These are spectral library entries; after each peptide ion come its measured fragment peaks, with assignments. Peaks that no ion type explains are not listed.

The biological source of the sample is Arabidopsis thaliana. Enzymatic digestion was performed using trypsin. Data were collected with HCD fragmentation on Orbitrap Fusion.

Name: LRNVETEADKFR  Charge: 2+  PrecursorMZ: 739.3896
175.118  35 (y1)
253.165  27 (b2-NH3)
450.282  94 (y3)
466.274  10 (b4-NH3)
612.357  12 (b5)
636.352  17 (y5)
652.329  13 (b11++)
674.339  17 (y11-NH3++)
730.388  29 (precursor-H2O++)
730.879  78 (precursor-NH3++)
842.437  13 (b7)
866.439  20 (y7)
995.483  23 (y8)
1028.501  100 (b9)
1094.543  12 (y9)
1156.576  13 (b10)
1208.596  25 (y10)
Certainty: 99%

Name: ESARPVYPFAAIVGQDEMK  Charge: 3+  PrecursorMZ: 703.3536
120.080  9 (imm F)
129.101  6 (y1-H2O)
130.086  4 (y1-NH3)
136.075  17 (imm Y)
147.112  7 (y1)
217.132  13 (int PF-CO)
245.076  4 (int DE)
245.127  12 (int PF)
278.152  13 (y2)
301.115  4 (int GQD)
316.165  16 (int PFA)
387.201  9 (int PFAA)
389.184  10 (y3-H2O)
393.199  7 (b7-H2O++)
402.206  13 (b7++)
407.195  6 (y3)
426.210  4 (b4-H2O)
430.155  6 (int GQDE)
441.726  9 (b8-H2O++)
444.217  4 (b4)
450.732  49 (b8++)
522.223  13 (y4)
524.266  23 (b9++)
559.784  47 (b10++)
595.303  26 (b11++)
622.330  7 (b6-H2O)
632.273  4 (y5-H2O)
633.257  4 (y5-NH3)
640.341  11 (b6)
650.280  7 (y5)
707.302  97 (y6)
775.410  17 (a7)
785.393  19 (b7-H2O)
803.404  100 (b7)
806.371  89 (y7)
919.454  30 (y8)
990.491  28 (y9)
1019.526  6 (a9)
1029.518  7 (b9-H2O)
1047.527  21 (b9)
1061.529  23 (y10)
1090.563  9 (a10)
1118.555  16 (b10)
1161.604  19 (a11)
1171.579  4 (b11-H2O)
1189.599  64 (b11)
1208.586  6 (y11)
1274.685  7 (a12)
1302.680  5 (b12)
Certainty: 99%

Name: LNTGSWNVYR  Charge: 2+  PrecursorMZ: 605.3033
86.096  39 (imm L/I)
136.076  4 (imm Y)
159.092  11 (imm W)
175.119  20 (y1)
188.103  5 (int NT-CO)
200.139  8 (a2)
211.108  19 (b2-NH3)
216.098  9 (int NT)
228.134  44 (b2)
321.156  4 (y2-NH3)
329.182  7 (b3)
338.182  27 (y2)
360.675  4 (y5-NH3++)
437.251  14 (y3)
482.736  15 (y8-H2O++)
491.740  4 (y8++)
534.267  5 (y4-NH3)
539.757  20 (y9-H2O++)
540.250  5 (y9-NH3++)
551.293  39 (y4)
596.295  3 (precursor-H2O++)
596.792  3 (precursor-NH3++)
737.372  48 (y5)
824.403  39 (y6)
881.424  81 (y7)
964.464  10 (y8-H2O)
965.451  4 (y8-NH3)
982.472  100 (y8)
1078.502  7 (y9-H2O)
1079.479  7 (y9-NH3)
1096.513  23 (y9)
Certainty: 99%

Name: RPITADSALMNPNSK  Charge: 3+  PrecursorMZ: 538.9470
104.052  11 (imm M)
129.102  6 (y1-H2O)
141.065  3 (int SA-H2O)
147.112  7 (y1)
159.076  4 (int SA)
184.107  6 (int NP-CO)
187.070  4 (int AD)
212.102  16 (int NP)
216.134  4 (y2-H2O)
234.144  16 (y2)
246.090  10 (int MN)
254.161  9 (b2)
261.163  5 (b5-H2O++)
299.134  12 (int PNS)
327.680  4 (b6++)
348.187  9 (y3)
362.194  9 (b7-H2O++)
367.246  9 (b3)
371.197  7 (b7++)
397.710  5 (b8-H2O++)
427.229  7 (y4-H2O)
428.214  15 (y4-NH3)
445.240  100 (y4)
450.280  5 (b4-H2O)
468.295  10 (b4)
541.272  6 (y5-H2O)
542.259  12 (y5-NH3)
559.283  54 (y5)
654.356  45 (b6)
673.302  7 (y6-NH3)
690.322  72 (y6)
723.377  39 (b7-H2O)
741.388  43 (b7)
784.429  41 (a8)
794.414  12 (b8-H2O)
803.406  31 (y7)
812.424  91 (b8)
897.514  15 (a9)
907.498  5 (b9-H2O)
925.507  36 (b9)
Certainty: 99%